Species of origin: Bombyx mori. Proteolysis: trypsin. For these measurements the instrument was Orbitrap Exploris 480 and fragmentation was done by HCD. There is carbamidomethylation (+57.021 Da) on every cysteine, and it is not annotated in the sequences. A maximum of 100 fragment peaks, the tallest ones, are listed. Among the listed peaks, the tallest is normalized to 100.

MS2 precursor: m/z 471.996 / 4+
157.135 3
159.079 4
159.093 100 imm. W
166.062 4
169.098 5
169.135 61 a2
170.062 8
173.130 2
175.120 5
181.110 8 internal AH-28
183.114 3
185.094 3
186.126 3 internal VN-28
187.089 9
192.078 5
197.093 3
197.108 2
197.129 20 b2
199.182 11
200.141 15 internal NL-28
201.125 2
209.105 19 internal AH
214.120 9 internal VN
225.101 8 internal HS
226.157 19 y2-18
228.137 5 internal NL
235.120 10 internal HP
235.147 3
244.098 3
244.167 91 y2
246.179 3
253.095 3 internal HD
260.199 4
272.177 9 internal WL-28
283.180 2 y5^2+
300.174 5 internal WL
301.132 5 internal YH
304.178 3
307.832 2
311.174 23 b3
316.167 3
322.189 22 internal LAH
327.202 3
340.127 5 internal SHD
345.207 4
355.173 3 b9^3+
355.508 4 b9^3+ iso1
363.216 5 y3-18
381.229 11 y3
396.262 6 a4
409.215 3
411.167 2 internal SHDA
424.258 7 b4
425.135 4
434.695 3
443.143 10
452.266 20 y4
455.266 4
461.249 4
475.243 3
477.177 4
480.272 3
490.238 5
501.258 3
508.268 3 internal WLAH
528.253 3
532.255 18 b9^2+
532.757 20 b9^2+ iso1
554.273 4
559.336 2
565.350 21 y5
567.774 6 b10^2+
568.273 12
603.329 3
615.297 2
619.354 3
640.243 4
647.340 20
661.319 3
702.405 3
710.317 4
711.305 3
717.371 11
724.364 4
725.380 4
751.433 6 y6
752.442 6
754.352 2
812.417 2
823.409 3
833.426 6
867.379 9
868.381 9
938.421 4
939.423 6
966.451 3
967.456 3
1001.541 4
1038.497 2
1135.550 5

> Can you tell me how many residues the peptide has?
It contains 16 residues.

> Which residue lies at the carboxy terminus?
That is lysine (K).

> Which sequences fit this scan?
PVNLYHSHDAWLAHPK
Reliability: 99%

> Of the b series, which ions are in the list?
b2, b3, b4, b9 and b10.